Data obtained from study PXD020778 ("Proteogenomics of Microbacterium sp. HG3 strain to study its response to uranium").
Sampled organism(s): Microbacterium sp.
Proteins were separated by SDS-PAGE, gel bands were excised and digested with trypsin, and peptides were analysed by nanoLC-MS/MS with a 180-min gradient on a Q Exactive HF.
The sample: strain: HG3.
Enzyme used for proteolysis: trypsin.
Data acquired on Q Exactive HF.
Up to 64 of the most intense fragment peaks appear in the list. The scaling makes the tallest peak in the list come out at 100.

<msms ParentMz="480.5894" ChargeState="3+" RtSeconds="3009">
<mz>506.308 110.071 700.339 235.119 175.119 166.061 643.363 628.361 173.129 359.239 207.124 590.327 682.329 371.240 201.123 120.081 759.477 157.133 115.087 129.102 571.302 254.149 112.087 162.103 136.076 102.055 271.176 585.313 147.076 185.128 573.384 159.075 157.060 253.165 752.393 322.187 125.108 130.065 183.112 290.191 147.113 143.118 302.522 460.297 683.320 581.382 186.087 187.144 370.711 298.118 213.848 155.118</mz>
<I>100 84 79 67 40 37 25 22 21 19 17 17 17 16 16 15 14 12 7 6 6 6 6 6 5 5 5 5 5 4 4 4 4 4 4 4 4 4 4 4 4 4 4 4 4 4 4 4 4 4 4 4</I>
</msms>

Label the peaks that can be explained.
102.055 = a1+, 110.071 = imm H, 112.087 = imm R-NH3, 120.081 = imm F, 157.133 = AL-CO internal, 175.119 = y1+, 185.128 = AL internal, 207.124 = PH-CO internal, 235.119 = PH internal, 271.176 = y2-NH3+, 298.118 = b2-H2O+, 322.187 = y5++, 359.239 = y3+, 370.711 = y6++, 506.308 = y4+, 585.313 = b4+, 643.363 = y5+, 682.329 = b5-H2O+, 683.320 = b5-NH3+, 700.339 = b5+

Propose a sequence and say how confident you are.
EWLRDPHFALR [very high, 99%]

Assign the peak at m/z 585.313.
m/z 585.313 is labelled b4+, which refers to the first 4 residues (EWLR), charge 1+.

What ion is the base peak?
The identity of the m/z 506.308 peak is y4+: the last 4 residues (FALR), charge 1+.

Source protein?
NADH:flavin oxidoreductase/NADH oxidase (PWF71_10445, A0AAJ5SH75, Microbacterium maritypicum), residues 324 to 334; the same sequence is also encoded elsewhere (other genes: 3).

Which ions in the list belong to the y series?
y1, y3, y4, y5 and y6.